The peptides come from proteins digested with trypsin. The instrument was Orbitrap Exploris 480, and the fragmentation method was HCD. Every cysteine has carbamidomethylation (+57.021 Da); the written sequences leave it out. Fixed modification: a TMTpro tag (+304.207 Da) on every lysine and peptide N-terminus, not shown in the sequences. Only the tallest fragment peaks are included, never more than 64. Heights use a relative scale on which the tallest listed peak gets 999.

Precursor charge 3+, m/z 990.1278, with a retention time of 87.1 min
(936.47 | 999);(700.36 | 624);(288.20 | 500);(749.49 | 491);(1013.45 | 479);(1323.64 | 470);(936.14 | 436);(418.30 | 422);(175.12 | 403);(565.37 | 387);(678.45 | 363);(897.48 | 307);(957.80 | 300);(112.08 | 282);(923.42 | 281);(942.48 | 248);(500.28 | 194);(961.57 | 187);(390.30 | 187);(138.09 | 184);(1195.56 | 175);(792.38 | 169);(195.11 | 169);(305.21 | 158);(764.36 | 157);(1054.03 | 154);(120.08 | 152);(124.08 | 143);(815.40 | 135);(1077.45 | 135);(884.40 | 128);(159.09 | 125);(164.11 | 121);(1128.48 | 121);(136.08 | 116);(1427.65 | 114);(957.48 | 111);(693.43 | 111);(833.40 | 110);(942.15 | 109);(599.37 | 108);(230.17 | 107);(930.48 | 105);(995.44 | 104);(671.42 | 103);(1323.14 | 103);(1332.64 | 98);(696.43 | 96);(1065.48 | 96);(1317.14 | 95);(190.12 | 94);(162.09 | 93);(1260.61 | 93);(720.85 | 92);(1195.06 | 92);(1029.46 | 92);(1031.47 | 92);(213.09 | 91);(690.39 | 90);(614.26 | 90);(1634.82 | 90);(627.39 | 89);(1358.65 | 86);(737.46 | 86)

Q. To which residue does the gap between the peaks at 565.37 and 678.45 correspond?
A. The separation is 113.08, consistent with leucine or isoleucine (L/I) at residue mass 113.08.

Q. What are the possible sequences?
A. LFLAPDFDRWLDES[Phospho]DAEM[Oxidation]ELR
Reliability: 0.99

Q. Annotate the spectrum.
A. 120.08 is Imm-F; 159.09 is Imm-W; 175.12 is y1; 288.20 is y2; 305.21 is whole tag; 390.30 is a1; 418.30 is b1; 500.28 is y4-CH4SO; 565.37 is b2; 678.45 is b3; 690.39 is b9^2; 700.36 is y6-CH4SO; 749.49 is b4; 764.36 is y6; 897.48 is b12^2; 957.48 is parent-H3PO4^3; 957.80 is parent-H3PO4^3 iso1; 961.57 is b6; 1054.03 is b15-H3PO4^2; 1077.45 is y9-H3PO4

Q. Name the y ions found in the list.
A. y1, y2 and y6.

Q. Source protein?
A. Very-long-chain (3R)-3-hydroxyacyl-CoA dehydratase 3 (HACD3, Q9P035), residues 101 to 121.

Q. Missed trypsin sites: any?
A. 1: after R9.